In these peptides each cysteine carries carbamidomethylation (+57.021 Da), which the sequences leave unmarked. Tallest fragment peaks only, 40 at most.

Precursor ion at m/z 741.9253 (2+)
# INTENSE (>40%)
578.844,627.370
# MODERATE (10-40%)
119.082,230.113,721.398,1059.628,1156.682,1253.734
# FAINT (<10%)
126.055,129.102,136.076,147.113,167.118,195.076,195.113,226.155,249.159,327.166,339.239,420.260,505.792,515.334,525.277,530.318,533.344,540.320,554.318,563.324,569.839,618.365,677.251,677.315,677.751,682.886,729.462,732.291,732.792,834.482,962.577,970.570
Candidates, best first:
#1 TQPPPKLPVGPSHK | confident, 99%
Modified residues: none; Molecular formula: C68H111N19O18; Monoisotopic mass: 1481.8354 Da; Mass error: +0.4 ppm; Matched intensity: 83%; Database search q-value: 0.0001; Organism: Homo sapiens; Order taken from the database: T1-Q2, P8-V9, G10-H13
Matched peaks: 147.113 is y1, 525.277 is y5, 721.398 is y7, 834.482 is y8, 962.577 is y9, 1059.628 is y10, 530.318 is y10²⁺, 1156.682 is y11, 578.844 is y11²⁺, 1253.734 is y12, 627.370 is y12²⁺, 230.113 is b2, 327.166 is b3, 129.102 is y1-H2O, 569.839 is y11-H2O²⁺, 618.365 is y12-H2O²⁺, 682.886 is y13-NH3²⁺, 167.118 is int. PP-CO, 195.113 is int. PP, 226.155 is int. PK, 339.239 is int. PKL, 420.260 is int. PPPK, 533.344 is int. PPPKL

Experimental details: The sample derives from Homo sapiens. Experimental condition: material: right atrium biopsy; clinical group: mitral valve regurgitation; fraction: 5. Protein digestion was performed with trypsin. These are HCD spectra acquired on Q Exactive.